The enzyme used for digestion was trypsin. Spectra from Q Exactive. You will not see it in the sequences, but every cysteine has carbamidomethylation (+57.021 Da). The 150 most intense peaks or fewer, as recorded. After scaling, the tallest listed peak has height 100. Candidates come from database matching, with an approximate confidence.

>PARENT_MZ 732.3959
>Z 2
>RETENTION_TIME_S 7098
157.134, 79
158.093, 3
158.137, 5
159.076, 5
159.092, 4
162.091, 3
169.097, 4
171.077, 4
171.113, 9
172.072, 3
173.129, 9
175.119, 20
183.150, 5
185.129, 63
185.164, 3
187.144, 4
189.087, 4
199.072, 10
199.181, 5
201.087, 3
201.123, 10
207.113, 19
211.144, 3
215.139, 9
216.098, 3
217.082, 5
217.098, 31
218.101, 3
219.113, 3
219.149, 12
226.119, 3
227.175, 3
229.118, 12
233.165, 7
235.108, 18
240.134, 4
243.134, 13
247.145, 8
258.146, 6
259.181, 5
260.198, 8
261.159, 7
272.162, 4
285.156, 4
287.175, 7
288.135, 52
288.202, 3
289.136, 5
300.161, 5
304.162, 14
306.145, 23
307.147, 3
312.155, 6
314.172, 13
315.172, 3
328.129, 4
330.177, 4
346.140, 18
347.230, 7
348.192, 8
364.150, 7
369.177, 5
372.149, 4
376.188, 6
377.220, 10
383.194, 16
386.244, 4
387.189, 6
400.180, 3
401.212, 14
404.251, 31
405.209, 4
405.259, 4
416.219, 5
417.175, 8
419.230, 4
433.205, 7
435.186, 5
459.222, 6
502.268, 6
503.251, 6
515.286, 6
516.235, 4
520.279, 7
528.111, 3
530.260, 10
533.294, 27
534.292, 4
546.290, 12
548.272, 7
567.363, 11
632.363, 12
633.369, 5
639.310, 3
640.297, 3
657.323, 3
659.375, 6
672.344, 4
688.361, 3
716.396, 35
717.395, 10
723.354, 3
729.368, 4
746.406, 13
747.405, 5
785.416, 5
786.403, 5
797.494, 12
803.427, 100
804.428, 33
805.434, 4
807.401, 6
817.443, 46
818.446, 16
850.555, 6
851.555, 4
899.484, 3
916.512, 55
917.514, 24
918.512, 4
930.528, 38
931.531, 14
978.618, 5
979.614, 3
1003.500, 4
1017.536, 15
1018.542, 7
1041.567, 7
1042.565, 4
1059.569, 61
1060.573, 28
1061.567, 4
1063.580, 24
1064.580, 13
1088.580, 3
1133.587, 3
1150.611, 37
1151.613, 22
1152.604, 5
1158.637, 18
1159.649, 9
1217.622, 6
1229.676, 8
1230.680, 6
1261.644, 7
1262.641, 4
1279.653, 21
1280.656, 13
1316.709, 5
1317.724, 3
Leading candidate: FSAVELTGIIEER
Estimated confidence: 99%
Modifications: none | Precursor error: +7.2 ppm | Cleavages seen: 12 of 12 | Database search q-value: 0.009 | Cleavage: one end was not made by the enzyme
Ion assignments: 158.09 y1-NH3 | 175.12 y1 | 207.11 a2 | 217.10 b2-H2O | 218.10 b2-H2O isotope | 235.11 b2 | 240.13 int SAV-H2O | 258.15 int SAV | 272.16 int LTG | 288.14 b3-H2O | 289.14 b3-H2O isotope | 304.16 y2 | 306.15 b3 | 307.15 b3 isotope | 387.19 int SAVE | 433.21 y3 | 546.29 y4 | 659.38 y5 | 716.40 y6 | 717.40 y6 isotope | 817.44 y7 | 818.45 y7 isotope | 930.53 y8 | 931.53 y8 isotope | 1041.57 y9-H2O | 1042.57 y9-H2O isotope | 1059.57 y9 | 1060.57 y9 isotope | 1158.64 y10 | 1159.65 y10 isotope | 1229.68 y11 | 1230.68 y11 isotope | 1316.71 y12 | 1317.72 y12 isotope